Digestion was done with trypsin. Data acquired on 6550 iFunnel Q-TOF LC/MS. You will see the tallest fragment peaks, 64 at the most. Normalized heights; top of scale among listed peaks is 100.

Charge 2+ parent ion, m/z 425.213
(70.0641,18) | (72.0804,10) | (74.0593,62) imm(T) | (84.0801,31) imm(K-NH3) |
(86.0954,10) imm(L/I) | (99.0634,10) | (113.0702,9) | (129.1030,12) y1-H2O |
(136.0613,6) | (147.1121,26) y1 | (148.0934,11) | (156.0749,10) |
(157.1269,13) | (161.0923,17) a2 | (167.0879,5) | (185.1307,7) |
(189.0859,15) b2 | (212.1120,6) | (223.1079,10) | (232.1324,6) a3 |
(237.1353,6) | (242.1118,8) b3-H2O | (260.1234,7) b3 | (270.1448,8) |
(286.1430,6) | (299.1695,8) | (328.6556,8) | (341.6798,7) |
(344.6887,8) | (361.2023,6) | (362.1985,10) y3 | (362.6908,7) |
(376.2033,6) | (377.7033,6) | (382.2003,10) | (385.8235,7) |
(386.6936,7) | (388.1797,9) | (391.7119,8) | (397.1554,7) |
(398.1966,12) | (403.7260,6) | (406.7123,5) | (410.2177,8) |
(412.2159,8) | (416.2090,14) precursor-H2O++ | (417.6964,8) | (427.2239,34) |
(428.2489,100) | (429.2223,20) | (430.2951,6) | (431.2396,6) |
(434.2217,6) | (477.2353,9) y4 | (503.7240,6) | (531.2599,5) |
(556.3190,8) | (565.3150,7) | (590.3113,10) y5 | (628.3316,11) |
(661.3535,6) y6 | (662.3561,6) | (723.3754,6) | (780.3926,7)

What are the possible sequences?
STAIDTNK
How sure: 90%

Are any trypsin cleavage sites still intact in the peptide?
Zero.

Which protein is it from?
Enoyl-[acyl-carrier-protein] reductase [NADH] (fabV, A0ABR6VBZ6), residues 168 to 175.

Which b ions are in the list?
b2 and b3.